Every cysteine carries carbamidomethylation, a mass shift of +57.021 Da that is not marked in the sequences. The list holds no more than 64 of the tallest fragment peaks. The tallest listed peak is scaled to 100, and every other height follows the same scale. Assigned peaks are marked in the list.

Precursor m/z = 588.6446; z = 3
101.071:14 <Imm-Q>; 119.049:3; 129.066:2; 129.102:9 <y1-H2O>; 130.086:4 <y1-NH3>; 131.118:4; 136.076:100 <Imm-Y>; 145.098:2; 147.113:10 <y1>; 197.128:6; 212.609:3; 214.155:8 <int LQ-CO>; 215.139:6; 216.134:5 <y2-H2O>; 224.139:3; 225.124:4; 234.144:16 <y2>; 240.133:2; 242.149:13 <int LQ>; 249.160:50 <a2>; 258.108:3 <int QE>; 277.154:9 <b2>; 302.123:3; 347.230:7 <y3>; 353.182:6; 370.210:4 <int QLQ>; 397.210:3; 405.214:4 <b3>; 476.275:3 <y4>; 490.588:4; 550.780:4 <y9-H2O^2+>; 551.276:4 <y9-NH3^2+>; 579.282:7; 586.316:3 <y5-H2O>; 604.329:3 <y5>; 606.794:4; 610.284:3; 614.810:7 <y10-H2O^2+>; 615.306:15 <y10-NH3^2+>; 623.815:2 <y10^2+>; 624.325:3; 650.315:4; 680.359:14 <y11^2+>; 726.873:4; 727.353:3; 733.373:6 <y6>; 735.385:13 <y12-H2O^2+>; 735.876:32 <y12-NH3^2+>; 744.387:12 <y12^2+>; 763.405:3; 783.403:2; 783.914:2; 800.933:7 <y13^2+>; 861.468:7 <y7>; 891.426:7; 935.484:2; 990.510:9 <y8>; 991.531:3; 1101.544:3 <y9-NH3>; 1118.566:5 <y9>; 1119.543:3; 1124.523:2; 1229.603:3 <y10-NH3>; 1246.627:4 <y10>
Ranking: {"YLQLQQEKEQELSK": 0.99}
Chemical formula: C77H126N20O27 | Theoretical neutral mass: 1762.9101 Da | Error: +1.0 ppm | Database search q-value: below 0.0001 | From protein: Golgi integral membrane protein 4 (Golim4, Q8BXA1) | Taxon: Mus musculus | Measured neutral mass: 1762.912 Da | Order not fixed by the main ion series: none

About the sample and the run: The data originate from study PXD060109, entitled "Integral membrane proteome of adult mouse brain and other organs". Derived from Mus musculus. Membrane preparations extracted with 100 mM Na2CO3 pH 11, pellets solubilized in ComplexioLyte91, short SDS-PAGE, in-gel tryptic digestion; nanoLC C18 reversed-phase, LTQ Orbitrap XL (also Q Exactive HF-X), label-free quantification. Sample conditions: genotype: wild type; material: spleen; extract: integral membrane fraction (carbonate-extracted); time: adult. The proteins were cleaved with trypsin.